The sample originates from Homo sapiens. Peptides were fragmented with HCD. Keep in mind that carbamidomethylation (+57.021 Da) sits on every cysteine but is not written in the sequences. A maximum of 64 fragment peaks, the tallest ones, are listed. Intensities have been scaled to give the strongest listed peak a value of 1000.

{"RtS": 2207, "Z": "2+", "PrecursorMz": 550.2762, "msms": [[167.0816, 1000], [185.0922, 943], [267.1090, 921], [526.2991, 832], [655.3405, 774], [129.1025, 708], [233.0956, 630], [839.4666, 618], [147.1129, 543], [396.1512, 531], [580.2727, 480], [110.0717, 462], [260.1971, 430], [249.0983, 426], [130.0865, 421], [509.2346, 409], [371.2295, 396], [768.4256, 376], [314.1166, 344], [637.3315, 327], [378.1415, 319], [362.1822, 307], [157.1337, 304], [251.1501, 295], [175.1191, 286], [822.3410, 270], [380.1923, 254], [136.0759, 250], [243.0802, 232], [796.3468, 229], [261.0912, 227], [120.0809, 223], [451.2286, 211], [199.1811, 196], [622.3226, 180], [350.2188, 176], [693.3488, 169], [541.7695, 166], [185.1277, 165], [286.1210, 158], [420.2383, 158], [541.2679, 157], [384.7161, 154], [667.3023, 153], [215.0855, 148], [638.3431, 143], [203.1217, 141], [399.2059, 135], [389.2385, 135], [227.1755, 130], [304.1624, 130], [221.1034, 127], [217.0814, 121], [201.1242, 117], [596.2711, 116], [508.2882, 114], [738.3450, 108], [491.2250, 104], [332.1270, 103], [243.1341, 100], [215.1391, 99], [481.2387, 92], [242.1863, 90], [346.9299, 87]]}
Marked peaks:
y1+ 147.1129
y2+ 260.1971
y3+ 389.2385
y4+ 526.2991
y5+ 655.3405
y6+ 768.4256
y6++ 384.7161
y7+ 839.4666
y7++ 420.2383
b2+ 261.0912
b3+ 332.1270
y1-H2O+ 129.1025
y1-NH3+ 130.0865
y2-H2O+ 242.1863
y3-H2O+ 371.2295
y4-H2O+ 508.2882
y5-H2O+ 637.3315
b2-H2O+ 243.0802
b3-H2O+ 314.1166
b7-H2O+ 822.3410
a2+ 233.0956
prec-H2O++ 541.2679
prec-NH3++ 541.7695
int(AL-CO) 157.1337
int(AL) 185.1277
int(LE-CO) 215.1391
int(LE) 243.1341
int(EH-H2O) 249.0983
int(EH) 267.1090
int(LEH-H2O) 362.1822
int(EHE-H2O) 378.1415
int(LEH) 380.1923
int(EHE) 396.1512
int(ALEH) 451.2286
int(LEHE) 509.2346
imm(H) 110.0717
Possible peptides:
1. EMALEHELK (confidence 99%)
Modified residues: none; Elemental formula: C47H78N12O16S; Calculated monoisotopic mass: 1098.5379 Da; Bond coverage: 7 of 8; From protein: Dedicator of cytokinesis protein 8 (DOCK8, Q8NF50); Protein's organism: Homo sapiens; Order not fixed by the main ion series: E1-M2